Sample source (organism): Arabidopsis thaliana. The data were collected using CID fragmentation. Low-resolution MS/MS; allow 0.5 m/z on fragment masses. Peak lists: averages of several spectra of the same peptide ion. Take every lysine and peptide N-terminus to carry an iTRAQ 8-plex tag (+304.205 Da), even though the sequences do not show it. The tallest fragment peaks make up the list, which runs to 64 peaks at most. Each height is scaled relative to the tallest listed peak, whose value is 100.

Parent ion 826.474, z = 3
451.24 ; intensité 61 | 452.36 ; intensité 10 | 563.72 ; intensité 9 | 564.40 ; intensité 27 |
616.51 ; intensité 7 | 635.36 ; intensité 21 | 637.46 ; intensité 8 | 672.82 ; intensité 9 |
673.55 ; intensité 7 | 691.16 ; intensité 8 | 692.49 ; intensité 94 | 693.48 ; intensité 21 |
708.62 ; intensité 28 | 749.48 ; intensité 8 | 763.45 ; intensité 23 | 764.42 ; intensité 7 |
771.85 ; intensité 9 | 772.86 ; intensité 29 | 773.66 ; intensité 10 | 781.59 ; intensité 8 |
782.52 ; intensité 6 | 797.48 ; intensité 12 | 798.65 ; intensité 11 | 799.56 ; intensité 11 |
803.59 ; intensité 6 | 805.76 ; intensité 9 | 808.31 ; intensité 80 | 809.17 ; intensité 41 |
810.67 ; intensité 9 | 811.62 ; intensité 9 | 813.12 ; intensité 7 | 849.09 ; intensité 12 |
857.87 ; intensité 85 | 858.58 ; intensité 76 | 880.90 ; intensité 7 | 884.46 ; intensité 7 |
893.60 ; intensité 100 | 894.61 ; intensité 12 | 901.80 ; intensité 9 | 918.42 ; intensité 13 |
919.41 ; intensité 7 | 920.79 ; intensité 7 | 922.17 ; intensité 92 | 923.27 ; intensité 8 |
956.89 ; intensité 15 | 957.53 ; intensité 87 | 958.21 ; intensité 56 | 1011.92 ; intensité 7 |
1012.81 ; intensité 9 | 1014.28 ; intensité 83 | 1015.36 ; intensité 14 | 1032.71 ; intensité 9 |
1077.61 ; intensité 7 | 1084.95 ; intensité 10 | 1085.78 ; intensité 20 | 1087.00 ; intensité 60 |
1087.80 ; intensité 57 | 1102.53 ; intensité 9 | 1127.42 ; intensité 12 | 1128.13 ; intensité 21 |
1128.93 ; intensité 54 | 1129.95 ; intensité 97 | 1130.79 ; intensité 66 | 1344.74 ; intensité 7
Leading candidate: EAQEGVAIEIAEAVAGALK
Probability correct: 99%
Calculated monoisotopic mass: 2476.3998 Da
Explained intensity: 58%
Backbone bonds with an ion: 13 of 18
Order not shown by the fragments: E1-E4, G5-V6, A7-I8
Fragment ions: 451.24 = y1, 452.36 = y1 M+1, 564.40 = y2, 616.51 = b9++, 635.36 = y3, 672.82 = b10++, 692.49 = y4, 693.48 = y4 M+1, 708.62 = b11++, 763.45 = y5, 764.42 = y5 M+1, 772.86 = b12++, 799.56 = b13-H2O++, 808.31 = b13++, 849.09 = b14-H2O++, 857.87 = b14++, 858.58 = y15++, 884.46 = b15-H2O++, 893.60 = b15++, 918.42 = b6, 919.41 = b6 M+1, 922.17 = b16++, 957.53 = b17++, 1014.28 = b18++, 1102.53 = b8, 1344.74 = b10